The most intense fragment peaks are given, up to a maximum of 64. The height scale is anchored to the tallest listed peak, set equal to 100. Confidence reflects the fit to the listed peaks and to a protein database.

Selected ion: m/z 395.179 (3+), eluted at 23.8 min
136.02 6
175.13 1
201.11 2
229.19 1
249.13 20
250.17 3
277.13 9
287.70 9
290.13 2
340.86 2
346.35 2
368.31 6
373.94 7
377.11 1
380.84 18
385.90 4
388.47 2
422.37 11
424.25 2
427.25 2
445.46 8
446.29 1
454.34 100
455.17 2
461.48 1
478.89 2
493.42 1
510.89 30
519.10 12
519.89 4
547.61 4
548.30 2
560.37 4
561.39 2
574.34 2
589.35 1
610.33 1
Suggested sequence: YLM(+15.99)GEFHDR
Est. probability: 99%
Monoisotopic mass: 1182.5128 Da | Share of listed intensity explained: 69% | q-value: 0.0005 | Neutral mass: 1182.515 Da | Order not shown by the fragments: G4-E5, H7-R9
Explained peaks:
mz,ion
454.34,y7²⁺
510.89,y8²⁺
249.13,a2
380.84,y6²⁺
277.13,b2
287.70,y4²⁺
445.46,y7-H2O²⁺
427.25,y3

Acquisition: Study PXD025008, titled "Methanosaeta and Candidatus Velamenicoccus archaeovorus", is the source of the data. Sample details: run type: fraction series; organism: Methanosaeta and Candidatus Velamenicoccus archaeovorus (enrichment culture); material: cells; medium: methanogenic medium with limonene as carbon source; fraction: gel slice 10. The protease used was trypsin. For these measurements the instrument was LTQ Orbitrap Velos and fragmentation was done by CID. The fragment scans are low resolution (about ±0.5 m/z).